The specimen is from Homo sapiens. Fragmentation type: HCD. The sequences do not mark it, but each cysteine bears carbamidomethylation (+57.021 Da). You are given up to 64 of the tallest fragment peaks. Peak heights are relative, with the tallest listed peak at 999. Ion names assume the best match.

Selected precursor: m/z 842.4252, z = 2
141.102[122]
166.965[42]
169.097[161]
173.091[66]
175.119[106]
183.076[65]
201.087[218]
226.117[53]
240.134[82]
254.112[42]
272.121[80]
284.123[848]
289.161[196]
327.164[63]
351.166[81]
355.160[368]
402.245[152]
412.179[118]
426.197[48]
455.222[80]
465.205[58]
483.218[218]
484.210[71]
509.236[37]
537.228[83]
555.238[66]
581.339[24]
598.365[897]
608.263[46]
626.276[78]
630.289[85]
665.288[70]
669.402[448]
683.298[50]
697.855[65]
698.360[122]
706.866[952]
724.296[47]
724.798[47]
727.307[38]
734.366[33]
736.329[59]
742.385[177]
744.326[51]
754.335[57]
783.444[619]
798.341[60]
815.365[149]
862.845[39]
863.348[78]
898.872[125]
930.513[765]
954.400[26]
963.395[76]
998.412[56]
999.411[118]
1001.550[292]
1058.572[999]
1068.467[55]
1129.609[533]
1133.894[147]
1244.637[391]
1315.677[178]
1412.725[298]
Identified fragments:
- 1058.572: y10
- 706.866: y14++
- 598.365: y5
- 284.123: int PAD
- 930.513: y8
- 783.444: y7
- 1129.609: y11
- 669.402: y6
- 1244.637: y12
- 355.160: int APAD
- 1412.725: y14
- 1001.550: y9
- 483.218: int PADAGA
- 201.087: b2
- 289.161: y2
- 1315.677: y13
- 742.385: y15++
- 169.097: int AP
- 402.245: y3
- 698.360: y14-NH3++
- 141.102: int AP-CO
- 412.179: int PADAG
- 175.119: y1
- 537.228: b6-H2O
- 240.134: int AAP
- 351.166: b4-H2O
- 272.121: b3
- 626.276: b7
- 665.288: b8-H2O
- 173.091: a2
- 555.238: b6
- 183.076: b2-H2O
- 697.855: y14-H2O++
- 736.329: b9-H2O
- 754.335: b9
- 998.412: b11-NH3
- 1068.467: b12-H2O
- 683.298: b8
- 608.263: b7-H2O
- 254.112: b3-H2O
- 581.339: y5-NH3
Proposed peptide: EAAPADAGAFNAPVINR - 0.99
Formula: C73H114N22O24
Monoisotopic mass: 1682.8376 Da
Precursor mass error: -1.1 ppm
Matched intensity: 87%
Backbone bonds with an ion: 14 of 16
Protein: cAMP-dependent protein kinase type II-beta regulatory subunit (PRKAR2B, P31323)
Position in protein: 92-108
Neutral mass: 1682.836 Da